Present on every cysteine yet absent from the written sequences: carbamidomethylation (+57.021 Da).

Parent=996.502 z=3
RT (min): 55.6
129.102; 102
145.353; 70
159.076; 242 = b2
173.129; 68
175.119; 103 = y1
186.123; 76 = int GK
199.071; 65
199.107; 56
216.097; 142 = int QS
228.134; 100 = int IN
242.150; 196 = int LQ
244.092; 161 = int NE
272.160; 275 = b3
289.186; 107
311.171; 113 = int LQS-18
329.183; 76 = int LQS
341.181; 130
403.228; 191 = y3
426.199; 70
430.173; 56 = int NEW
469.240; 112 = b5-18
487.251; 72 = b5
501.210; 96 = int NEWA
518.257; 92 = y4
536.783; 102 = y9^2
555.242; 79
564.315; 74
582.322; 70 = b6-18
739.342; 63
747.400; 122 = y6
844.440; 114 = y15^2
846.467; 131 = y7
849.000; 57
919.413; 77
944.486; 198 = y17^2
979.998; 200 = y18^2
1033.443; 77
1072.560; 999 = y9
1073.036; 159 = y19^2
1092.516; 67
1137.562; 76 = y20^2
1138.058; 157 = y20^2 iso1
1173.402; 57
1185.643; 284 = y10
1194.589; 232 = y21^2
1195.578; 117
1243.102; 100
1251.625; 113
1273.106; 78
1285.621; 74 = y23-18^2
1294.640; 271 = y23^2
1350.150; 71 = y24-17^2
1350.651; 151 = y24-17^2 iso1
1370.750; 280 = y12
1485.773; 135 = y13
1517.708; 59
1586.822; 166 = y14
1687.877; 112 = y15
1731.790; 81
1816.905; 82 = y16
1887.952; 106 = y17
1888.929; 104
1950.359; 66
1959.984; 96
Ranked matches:
1. SALQSINEWAAQ[Deamidated]TTDGKLPEVTKDVER, 99%
Modified residues: deamidation on Q12
Elemental formula: C128H207N35O47
Calculated mass: 2986.4884 Da
Matched intensity: 76%
Organism: Homo sapiens

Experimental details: Sample from Homo sapiens. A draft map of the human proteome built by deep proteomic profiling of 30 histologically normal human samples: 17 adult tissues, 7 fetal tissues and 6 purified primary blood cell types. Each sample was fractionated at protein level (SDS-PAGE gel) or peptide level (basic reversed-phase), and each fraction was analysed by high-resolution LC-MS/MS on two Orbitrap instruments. Conditions of this sample: clinical group: histologically normal; time: fetal; material: testis; extract: basic reversed-phase peptide fractionation; method: basic reversed-phase fractionation, LTQ Orbitrap Elite; fraction: 04. The sample was digested using trypsin. MS/MS fragmentation: HCD.